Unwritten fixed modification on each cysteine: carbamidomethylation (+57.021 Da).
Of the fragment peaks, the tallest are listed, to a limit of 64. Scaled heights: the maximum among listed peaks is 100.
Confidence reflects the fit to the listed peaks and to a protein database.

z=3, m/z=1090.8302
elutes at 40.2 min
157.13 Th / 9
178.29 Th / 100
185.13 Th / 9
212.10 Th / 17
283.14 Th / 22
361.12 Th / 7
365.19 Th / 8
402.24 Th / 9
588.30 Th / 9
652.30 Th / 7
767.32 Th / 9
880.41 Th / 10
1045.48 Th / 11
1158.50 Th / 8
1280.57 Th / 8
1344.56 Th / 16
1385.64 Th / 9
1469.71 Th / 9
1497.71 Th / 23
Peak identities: 1497.71 b14 | 283.14 int PNA | 1344.56 y12 | 1045.48 b9 | 880.41 y8 | 588.30 y6-CH4SO | 767.32 y7 | 1469.71 a14 | 402.24 y4-CH4SO | 185.13 b2 | 157.13 a2 | 1280.57 y12-CH4SO | 365.19 y3 | 1158.50 y10 | 361.12 int AEC | 652.30 y6
Match: IAECYVTAHPNAGLPNAFGEYDLDADTM[Oxidation]AK (high)
Elemental formula: C142H212N36O49S2; Monoisotopic mass: 3269.4645 Da; Precursor mass error: +1.3 ppm; Intensity explained: 58%; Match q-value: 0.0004; Protein: Methionine synthase (metH, P13009); Protein positions: 264-293; Organism: Escherichia coli; Residues whose order the peaks leave open: I1-A2, E3-H9, P10-L14, P15-F18, G19-E20, Y21-D22, A25-T27, M28-K30

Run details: The sample originates from Escherichia coli. Conditions of this sample: run type: fraction series; strain: K12; material: affinity pull-down eluate from cell lysate; genotype: SPA-tagged nusG; treatment: anti-FLAG pull-down, bait NusG; extract: sulfo-SDA crosslinked tryptic peptides, peptide size exclusion fraction; fraction: SEC fraction 06. Cleaved with trypsin. Which instrument? Orbitrap Fusion Lumos.